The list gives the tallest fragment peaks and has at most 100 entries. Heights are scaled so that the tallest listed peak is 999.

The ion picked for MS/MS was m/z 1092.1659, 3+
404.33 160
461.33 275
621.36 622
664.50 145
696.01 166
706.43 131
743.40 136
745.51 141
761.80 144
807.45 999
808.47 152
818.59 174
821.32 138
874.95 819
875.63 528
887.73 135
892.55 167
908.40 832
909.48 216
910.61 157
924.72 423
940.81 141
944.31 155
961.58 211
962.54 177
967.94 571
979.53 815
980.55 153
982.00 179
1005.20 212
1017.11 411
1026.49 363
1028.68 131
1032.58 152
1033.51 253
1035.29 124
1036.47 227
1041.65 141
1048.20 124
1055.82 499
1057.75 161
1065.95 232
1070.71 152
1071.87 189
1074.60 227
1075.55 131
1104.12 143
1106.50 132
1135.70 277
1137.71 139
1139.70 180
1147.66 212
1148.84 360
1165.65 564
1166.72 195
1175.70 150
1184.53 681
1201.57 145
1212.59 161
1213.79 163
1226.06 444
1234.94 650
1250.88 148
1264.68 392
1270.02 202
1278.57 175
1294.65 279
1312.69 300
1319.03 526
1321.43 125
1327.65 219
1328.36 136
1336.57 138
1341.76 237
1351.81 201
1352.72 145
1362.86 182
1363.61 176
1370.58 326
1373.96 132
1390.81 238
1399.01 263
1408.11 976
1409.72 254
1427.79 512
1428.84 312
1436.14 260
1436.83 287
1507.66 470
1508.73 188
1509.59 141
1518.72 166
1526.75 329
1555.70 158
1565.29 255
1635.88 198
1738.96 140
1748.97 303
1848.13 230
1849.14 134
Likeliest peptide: VTDADFDSK(cam)VESGVQLVDFWATWC(cam)GPC(cam)K
P(correct): 20%
Other candidates: VTD(cam)ADFDSKVESGVQLVDFWATWC(cam)GPC(cam)K, 15%; VTDAD(cam)FDSKVESGVQLVDFWATWC(cam)GPC(cam)K, 15%; VTDADFD(cam)SKVESGVQLVDFWATWC(cam)GPC(cam)K, 5%
Precursor neutral mass: 3273.476 Da
Explained peaks, taking the likeliest candidate:
y3: 404.33
y4: 461.33
y5: 621.36
y6: 807.45
y7: 908.40
y8: 979.53
y9: 1165.65
y10: 1312.69
y11: 1427.79
y12: 1526.75
y18²⁺: 1070.71
y20²⁺: 1212.59
b9: 1036.47
b10: 1135.70
b11: 1264.68
b12: 1351.81
b14: 1507.66
b15: 1635.88
b15²⁺: 818.59
b16: 1748.97
b16²⁺: 874.95
b17: 1848.13
b17²⁺: 924.72
b18²⁺: 982.00
b19²⁺: 1055.82
b20²⁺: 1148.84
b21²⁺: 1184.53
b22²⁺: 1234.94
b23²⁺: 1327.65
b24²⁺: 1408.11
y10-H2O: 1294.65
y11-H2O: 1409.72
b13-H2O: 1390.81
b14-H2O²⁺: 745.51
b20-H2O²⁺: 1139.70
y6+i: 808.47
y7+i: 909.48
y8+i: 980.55
y9+i: 1166.72
b12+i: 1352.72
y11+i: 1428.84
b17+i: 1849.14

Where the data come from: Sample organism: Staphylococcus aureus subsp. aureus str. Newman. Sample conditions: strain: Newman; material: cells; medium: chemically defined medium without methionine; treatment: methionine addition after methionine deprivation; dose: 10 mM methionine; time: 240 min after methionine addition; method: Orbitrap Elite, label-free. Protease used: trypsin. Fragmented using CID. Fragment tolerance: 0.5 m/z.